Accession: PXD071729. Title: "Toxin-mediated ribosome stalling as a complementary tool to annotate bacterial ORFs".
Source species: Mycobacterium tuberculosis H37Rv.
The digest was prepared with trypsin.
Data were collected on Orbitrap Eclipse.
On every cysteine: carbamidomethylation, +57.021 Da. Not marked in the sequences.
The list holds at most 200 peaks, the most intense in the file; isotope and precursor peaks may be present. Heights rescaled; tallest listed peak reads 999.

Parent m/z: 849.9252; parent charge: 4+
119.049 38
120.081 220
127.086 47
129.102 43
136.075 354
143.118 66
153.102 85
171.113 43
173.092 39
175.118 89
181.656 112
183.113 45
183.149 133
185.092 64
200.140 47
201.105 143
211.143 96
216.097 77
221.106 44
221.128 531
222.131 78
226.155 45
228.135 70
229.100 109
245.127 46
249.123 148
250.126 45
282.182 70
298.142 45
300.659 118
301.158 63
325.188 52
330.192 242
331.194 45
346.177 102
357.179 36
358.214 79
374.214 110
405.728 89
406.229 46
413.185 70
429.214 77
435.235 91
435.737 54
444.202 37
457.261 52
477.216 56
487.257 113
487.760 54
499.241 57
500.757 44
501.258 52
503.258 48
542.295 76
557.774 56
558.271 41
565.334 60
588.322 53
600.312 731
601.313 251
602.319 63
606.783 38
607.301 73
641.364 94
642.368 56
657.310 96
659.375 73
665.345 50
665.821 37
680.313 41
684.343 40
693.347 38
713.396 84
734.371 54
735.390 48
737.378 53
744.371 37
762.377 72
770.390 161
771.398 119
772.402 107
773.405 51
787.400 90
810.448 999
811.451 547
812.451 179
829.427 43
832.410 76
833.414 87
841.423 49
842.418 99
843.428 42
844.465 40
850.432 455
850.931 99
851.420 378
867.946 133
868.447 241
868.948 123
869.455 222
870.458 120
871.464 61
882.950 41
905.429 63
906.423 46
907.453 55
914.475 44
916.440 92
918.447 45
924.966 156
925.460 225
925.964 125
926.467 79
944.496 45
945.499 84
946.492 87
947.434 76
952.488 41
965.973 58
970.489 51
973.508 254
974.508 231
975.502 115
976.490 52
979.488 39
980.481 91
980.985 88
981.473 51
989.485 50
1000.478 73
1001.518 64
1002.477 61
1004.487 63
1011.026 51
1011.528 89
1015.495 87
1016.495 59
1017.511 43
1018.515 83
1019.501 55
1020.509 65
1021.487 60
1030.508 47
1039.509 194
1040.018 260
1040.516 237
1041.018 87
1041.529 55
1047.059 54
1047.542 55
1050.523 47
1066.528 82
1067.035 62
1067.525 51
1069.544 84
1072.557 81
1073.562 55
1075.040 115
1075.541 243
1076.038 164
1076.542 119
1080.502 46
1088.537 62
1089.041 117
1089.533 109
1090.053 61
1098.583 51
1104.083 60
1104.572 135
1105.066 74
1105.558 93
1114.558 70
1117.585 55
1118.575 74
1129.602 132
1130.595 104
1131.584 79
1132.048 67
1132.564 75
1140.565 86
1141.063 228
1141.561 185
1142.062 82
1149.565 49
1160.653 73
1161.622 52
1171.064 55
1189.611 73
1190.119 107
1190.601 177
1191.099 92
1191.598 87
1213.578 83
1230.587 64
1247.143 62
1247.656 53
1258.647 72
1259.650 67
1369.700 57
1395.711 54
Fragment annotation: 810.448 y7, 600.312 y5, 811.451 y7 isotope, 221.128 a2, 136.075 imm(Y), 1040.018 y18(2+) isotope, 973.508 y8, 601.313 y5 isotope, 1075.541 y19(2+) isotope, 868.447 y15(2+) isotope, 1040.516 y18(2+) 2nd isotope, 974.508 y8 isotope, 1141.063 y20(2+) isotope, 925.460 y16(2+) isotope, 869.455 y15(2+) 3rd isotope, 120.081 imm(F), 1039.509 y18(2+), 1141.561 y20(2+) 2nd isotope, 812.451 y7 2nd isotope, 1076.038 y19(2+) 2nd isotope, 924.966 y16(2+), 249.123 b2, 201.105 int PM-28, 183.149 int PI-28, 867.946 y15(2+), 1129.602 y10, 925.964 y16(2+) 2nd isotope, 868.948 y15(2+) 2nd isotope, 1076.542 y19(2+) 3rd isotope, 300.659 y5(2+), 1075.040 y19(2+), 487.257 y8(2+), 374.214 y3, 229.100 int PM, 346.177 b3, 211.143 int PI, 657.310 int PMPSPF, 641.364 int PSPFLV, 916.440 y16-17(2+), 980.481 y17-17(2+), 175.118 y1, 405.728 y7(2+), 980.985 y17-17(2+) isotope, 1041.018 y18(2+) 3rd isotope, 1140.565 y20(2+), 713.396 y6, 1018.515 b9, 1142.062 y20(2+) 3rd isotope, 1066.528 y19-17(2+), 358.214 int PFL, 926.467 y16(2+) 3rd isotope, 222.131 a2 isotope, 429.214 int PSPF, 542.295 int PSPFL, 1258.647 y11, 413.185 int PMPS, 1132.048 y20-17(2+), 1259.650 y11 isotope, 185.092 int PS, 301.158 y5(2+) isotope, 602.319 y5 2nd isotope, 905.429 b8, 1067.035 y19-17(2+) isotope, 477.216 b4, 642.368 int PSPFLV isotope, 1117.585 b10, 1395.711 y12, 487.760 y8(2+) isotope, 588.322 int PFLVM, 325.188 int NPI, 503.258 y4, 1030.508 y18-18(2+), 406.229 y7(2+) isotope, 245.127 int FP, 250.126 b2 isotope, 298.142 int PEA, 173.092 int AT, 693.347 y18(3+)
First choice: TFPMPSPFLVMATQNPIEHEGVYPLPEAQR
Est. probability: 0.99
Chemical formula: C155H234N38O44S2
Explained intensity: 56%
Bond coverage: 20 of 29
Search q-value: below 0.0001
Protein's organism: Mycobacterium tuberculosis
Observed mass: 3395.672 Da
Stretches of unproven order: T1-F2, P5-F8, T13-Q14, P16-E18, G21-V22, A28-Q29